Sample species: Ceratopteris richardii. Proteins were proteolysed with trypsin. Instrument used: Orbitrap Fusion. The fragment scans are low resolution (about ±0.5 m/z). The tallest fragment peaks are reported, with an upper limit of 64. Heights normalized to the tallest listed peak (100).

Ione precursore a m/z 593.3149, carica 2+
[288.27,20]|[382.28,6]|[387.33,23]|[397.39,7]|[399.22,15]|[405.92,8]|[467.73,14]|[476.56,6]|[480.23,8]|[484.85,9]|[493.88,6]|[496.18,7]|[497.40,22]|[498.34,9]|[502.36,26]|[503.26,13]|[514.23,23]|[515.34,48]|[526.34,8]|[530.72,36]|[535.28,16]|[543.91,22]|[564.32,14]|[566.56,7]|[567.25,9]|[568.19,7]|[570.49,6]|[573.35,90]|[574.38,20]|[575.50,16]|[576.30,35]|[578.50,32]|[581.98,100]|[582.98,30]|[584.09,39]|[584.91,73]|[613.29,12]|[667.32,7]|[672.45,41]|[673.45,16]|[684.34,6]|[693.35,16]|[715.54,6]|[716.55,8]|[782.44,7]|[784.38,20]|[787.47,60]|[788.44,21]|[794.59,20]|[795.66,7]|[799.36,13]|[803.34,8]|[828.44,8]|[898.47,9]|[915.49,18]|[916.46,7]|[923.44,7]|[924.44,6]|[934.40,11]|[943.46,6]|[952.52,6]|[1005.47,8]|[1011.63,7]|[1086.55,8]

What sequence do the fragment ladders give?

The precursor m/z of 593.3149 at charge 2+ translates to a neutral mass of 1184.615 Da.

y series, C-terminal residue first, counted from water plus a proton (19.018):
y2 288.27: +269.25 = possibly L/I + R
y3 387.33: +99.06 = V
y4 502.36: +115.03 = D
y5 573.35: +70.99 = A
y6 672.45: +99.10 = V
y7 787.47: +115.02 = D
y8 915.49: +128.02 = K/Q
y10 1086.55: +171.06 = possibly G + N
End of the y ladder to MH+: 99.07 = V

b ions read from the N-terminal end; the starting point is a proton (1.007):
b? 399.22: +398.21 = a gap, left open
b? 514.23: +115.01 = D
b? 613.29: +99.06 = V
b? 684.34: +71.05 = A
b? 799.36: +115.02 = D
b? 898.47: +99.11 = V
Last b -> MH+ - H2O (whole peptide): 269.14 = possibly L/I + R

These steps get as far as V[gap 171.06](K/Q)DVADV[gap 269.25], leaving the gaps open.

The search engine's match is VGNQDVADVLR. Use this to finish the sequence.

The gap of 171.06 is GN, calculated 171.064.
The gap of 269.25 is LR, calculated 269.185.
The peptide's calculated mass is 1184.615 Da.

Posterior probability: 99%
Ion assignments:
* 288.27 = y2
* 382.28 = b4-NH3
* 387.33 = y3
* 399.22 = b4
* 496.18 = b5-H2O
* 502.36 = y4
* 514.23 = b5
* 515.34 = y9²⁺
* 543.91 = y10²⁺
* 573.35 = y5
* 574.38 = y5 M+1
* 584.09 = parent-H2O²⁺
* 613.29 = b6
* 667.32 = b7-NH3
* 672.45 = y6
* 673.45 = y6 M+1
* 684.34 = b7
* 782.44 = b8-NH3
* 787.47 = y7
* 788.44 = y7 M+1
* 799.36 = b8
* 898.47 = b9
* 915.49 = y8
* 916.46 = y8 M+1
* 1086.55 = y10